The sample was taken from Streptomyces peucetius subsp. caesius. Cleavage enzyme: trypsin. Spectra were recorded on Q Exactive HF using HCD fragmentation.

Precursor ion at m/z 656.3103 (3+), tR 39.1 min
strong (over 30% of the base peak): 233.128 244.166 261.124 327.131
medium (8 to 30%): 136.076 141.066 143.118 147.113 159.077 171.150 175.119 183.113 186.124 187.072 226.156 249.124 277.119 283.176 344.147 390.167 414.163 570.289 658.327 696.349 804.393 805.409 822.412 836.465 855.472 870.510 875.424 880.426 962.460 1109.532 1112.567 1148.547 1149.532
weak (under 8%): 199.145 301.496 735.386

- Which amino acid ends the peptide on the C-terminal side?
  K (lysine).

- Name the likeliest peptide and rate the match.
  GEPYEPGKFSAFSPNDPK
Confidence in the match: 99%
Runners-up: nothing close

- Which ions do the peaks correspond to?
  147.113 y1, 244.166 y2, 570.289 y5, 804.393 y7, 875.424 y8, 962.460 y9, 1109.532 y10, 696.349 y13++, 187.072 b2, 226.156 y2-H2O, 159.077 a2, 283.176 internal PGK, 327.131 internal PND, 390.167 internal EPY, 414.163 internal SPND, 136.076 imm Y

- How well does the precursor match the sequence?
  The error is -0.9 ppm, given a calculated m/z of 656.3109.

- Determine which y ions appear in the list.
  y1, y2, y5, y7, y8, y9, y10 and y13.

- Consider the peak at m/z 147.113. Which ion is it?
  The peak at m/z 147.113 is the ion y1, which here means the last residue (K), charge 1+.

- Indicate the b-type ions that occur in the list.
  b2.